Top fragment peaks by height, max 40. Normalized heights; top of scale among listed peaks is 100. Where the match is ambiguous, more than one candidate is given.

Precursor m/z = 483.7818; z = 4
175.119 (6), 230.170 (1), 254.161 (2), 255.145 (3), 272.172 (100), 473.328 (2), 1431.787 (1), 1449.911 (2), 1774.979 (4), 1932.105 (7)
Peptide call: [TMT6plex]-RNENAC[Carbamidomethyl]K[TMT6plex]GAPK[TMT6plex]
Confidence: 60%
Precursor neutral mass: 1931.098 Da
Ions assigned: intact tag 230.170; y2 473.328; prec 1932.105

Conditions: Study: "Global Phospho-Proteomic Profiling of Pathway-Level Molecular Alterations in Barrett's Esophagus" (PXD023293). The analysed material came from Homo sapiens. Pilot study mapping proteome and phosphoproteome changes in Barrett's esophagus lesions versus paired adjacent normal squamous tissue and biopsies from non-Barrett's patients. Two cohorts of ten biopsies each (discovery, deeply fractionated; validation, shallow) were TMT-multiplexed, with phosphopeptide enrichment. Conditions of this sample: material: esophageal biopsy; multiplexed: Barrett's esophagus, paired adjacent normal and non-Barrett's control biopsies. For digestion, trypsin was used. Instrument | Q Exactive HF-X. Multiply charged fragments may be listed at their singly charged m/z, since the data were charge-deconvoluted.